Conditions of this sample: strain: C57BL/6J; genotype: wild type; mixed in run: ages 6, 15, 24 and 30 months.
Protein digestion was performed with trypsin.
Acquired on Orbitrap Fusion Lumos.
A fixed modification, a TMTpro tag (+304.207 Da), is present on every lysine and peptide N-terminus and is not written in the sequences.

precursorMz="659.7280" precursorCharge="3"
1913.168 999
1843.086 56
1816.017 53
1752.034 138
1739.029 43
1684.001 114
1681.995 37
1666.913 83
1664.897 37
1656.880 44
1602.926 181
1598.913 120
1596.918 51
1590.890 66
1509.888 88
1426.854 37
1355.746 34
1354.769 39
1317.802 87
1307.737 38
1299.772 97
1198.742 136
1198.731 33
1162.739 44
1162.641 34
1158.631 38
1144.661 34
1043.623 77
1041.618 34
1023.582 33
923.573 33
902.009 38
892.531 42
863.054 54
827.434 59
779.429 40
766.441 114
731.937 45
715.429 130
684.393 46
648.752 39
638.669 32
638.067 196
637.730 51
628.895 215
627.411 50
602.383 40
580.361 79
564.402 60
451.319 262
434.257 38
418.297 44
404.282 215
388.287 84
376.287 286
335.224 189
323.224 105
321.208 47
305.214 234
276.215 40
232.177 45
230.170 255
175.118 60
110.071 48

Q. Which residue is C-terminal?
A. Lysine, symbol K.

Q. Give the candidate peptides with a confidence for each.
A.
1. VM[Oxidation]LDKWEK - 99%

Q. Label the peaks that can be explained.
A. 305.214: tag ion, 376.287: a1, 404.282: b1, 451.319: y1, 580.361: y2, 715.429: b4-CH4SO, 766.441: y3, 779.429: b4, 1198.742: y4, 1426.854: y6, 1509.888: y7-CH4SO

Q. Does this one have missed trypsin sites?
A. n = 1; after K5.